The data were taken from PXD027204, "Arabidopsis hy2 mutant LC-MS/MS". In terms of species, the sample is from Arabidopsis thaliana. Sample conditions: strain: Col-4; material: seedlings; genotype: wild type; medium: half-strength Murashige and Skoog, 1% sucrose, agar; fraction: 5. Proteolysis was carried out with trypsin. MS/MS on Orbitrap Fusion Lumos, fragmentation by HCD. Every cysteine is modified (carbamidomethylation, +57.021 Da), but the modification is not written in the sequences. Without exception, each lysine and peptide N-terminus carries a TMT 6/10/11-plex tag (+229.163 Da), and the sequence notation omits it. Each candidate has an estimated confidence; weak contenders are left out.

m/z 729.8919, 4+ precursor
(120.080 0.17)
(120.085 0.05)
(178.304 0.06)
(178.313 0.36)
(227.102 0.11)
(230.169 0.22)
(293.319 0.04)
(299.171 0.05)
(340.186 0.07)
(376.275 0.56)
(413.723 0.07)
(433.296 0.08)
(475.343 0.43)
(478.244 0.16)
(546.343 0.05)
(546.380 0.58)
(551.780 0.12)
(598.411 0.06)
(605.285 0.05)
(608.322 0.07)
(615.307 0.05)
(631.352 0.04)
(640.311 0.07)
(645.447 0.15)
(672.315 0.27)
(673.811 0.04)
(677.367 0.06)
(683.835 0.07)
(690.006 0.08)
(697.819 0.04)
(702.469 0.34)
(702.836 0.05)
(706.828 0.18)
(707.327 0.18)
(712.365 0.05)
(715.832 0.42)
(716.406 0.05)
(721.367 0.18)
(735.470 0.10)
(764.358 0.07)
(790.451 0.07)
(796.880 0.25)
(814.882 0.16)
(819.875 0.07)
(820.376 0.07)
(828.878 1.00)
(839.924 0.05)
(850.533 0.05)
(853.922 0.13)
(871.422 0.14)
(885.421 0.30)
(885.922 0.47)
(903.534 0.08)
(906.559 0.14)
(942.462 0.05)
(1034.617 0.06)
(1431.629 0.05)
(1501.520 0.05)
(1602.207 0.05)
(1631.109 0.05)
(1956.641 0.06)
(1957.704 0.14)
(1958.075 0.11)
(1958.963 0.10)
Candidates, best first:
1. VLGVHM(ox)CGEDSPEIIQGFGVAVK: 99%
PTMs: oxidation on M6
Theoretical neutral mass: 2915.5291 Da
Share of listed intensity explained: 63%
Backbone bonds with an ion: 14 of 22
Residues whose order the peaks leave open: V1-V4, M6-D10, G17-F18
Annotated peaks: imm F 120.080, internal-PE 227.102, tag ion 230.169, internal-IQG 299.171, internal-PEI 340.186, y(1) 376.275, y(2) 475.343, y(3) 546.380, b(4) 598.411, y(4) 645.447, b(10) 2+ 672.315, y(5) 702.469, b(11)-H2O 2+ 706.828, b(11)-H2O 2+ M+1 707.327, b(11) 2+ 715.832, b(5) 735.470, b(12) 2+ 764.358, b(13)-H2O 2+ 819.875, b(13)-H2O 2+ M+1 820.376, b(13) 2+ 828.878, b(14) 2+ 885.421, b(14) 2+ M+1 885.922, y(7) 906.559, y(8) 1034.617